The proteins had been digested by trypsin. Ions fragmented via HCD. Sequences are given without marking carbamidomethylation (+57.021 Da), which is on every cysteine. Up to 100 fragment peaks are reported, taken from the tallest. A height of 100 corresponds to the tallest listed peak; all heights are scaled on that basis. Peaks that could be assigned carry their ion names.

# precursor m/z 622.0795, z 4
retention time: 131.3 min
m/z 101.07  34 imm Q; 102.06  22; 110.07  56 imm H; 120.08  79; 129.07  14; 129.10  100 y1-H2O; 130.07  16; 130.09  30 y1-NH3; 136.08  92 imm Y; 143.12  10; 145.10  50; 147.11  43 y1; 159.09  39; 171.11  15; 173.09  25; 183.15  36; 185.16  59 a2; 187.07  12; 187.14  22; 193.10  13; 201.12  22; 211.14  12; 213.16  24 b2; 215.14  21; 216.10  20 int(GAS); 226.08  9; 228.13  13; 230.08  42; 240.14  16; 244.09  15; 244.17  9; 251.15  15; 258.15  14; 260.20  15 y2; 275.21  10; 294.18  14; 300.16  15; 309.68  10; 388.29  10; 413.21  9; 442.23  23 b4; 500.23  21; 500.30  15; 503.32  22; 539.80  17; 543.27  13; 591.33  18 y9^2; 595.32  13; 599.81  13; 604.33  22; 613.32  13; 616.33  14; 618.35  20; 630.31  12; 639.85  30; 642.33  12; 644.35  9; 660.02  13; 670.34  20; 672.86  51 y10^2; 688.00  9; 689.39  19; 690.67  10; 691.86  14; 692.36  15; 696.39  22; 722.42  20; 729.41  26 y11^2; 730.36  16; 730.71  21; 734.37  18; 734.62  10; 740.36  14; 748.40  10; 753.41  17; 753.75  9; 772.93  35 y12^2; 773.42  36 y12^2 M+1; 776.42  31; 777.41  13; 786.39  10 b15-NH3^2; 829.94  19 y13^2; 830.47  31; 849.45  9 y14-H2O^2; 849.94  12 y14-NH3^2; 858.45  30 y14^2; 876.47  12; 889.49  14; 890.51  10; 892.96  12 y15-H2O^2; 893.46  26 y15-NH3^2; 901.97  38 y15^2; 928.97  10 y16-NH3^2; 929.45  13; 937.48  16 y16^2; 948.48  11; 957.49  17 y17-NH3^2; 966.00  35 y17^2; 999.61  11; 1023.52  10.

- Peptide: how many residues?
  Length: 22 residues.

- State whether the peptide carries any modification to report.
  Negative.

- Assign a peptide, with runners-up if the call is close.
  IVDNLGASGNSLYQRNLCLHLK - near certain

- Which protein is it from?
  Superkiller complex protein 3 (SKIC3, Q6PGP7), residues 335 to 356.

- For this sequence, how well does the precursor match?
  With a calculated m/z of 622.0800, the error comes to -0.7 ppm.

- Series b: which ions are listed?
  b2 and b4.